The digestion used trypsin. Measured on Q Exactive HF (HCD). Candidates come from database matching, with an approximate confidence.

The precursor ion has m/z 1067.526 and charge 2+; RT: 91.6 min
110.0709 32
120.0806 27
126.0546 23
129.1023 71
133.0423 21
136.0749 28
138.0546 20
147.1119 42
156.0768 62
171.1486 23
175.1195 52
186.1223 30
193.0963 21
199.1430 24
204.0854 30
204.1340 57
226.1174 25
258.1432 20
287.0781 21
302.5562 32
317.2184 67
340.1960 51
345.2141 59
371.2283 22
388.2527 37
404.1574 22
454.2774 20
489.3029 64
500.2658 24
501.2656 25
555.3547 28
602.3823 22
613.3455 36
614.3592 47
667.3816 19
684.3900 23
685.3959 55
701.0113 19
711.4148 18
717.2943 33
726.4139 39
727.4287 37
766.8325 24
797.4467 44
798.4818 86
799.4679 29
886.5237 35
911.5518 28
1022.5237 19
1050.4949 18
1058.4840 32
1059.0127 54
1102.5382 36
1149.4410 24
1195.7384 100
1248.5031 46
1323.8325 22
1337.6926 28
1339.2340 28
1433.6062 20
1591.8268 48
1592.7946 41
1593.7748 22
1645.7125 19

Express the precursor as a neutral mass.
2133.037 Da [(m/z − 1.00728) × 2].

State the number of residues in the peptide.
20 residues in total.

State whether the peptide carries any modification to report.
Yes, list carbamidomethylation on C2, carbamidomethylation on C3 and carbamidomethylation on C6.

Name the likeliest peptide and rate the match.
{"GC[Carbamidomethyl]C[Carbamidomethyl]SAC[Carbamidomethyl]DKPIVGQVITALGK": "almost certain, 99%"}

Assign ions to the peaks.
y1 +K (147.1119); y2 +G (204.1340); y3 +L (317.2184); y4 +A (388.2527); y5 +T (489.3029); y6 +I (602.3823); y9 +GQV (886.5237); y12 +PIV (1195.7384); y13 +K (1323.8325); b10 (1149.4410); b11 +V (1248.5031); b13 +GQ (1433.6062); b13++ (717.2943); b14++ +V (766.8325); b15 +I (1645.7125); y1-H2O (129.1023); y2-H2O (186.1223); y4-NH3 (371.2283); y14-NH3++ (711.4148); precursor-NH3++ (1059.0127); int(C[Carbamidomethyl]DK) (404.1574); immonium C(cam) (133.0423)

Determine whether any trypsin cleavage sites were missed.
Zero.

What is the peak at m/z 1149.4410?
Peak at m/z 1149.4410, assigned b10: the first 10 residues (GCCSACDKPI), charge 1+.

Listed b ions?
b10, b11, b13, b14 and b15.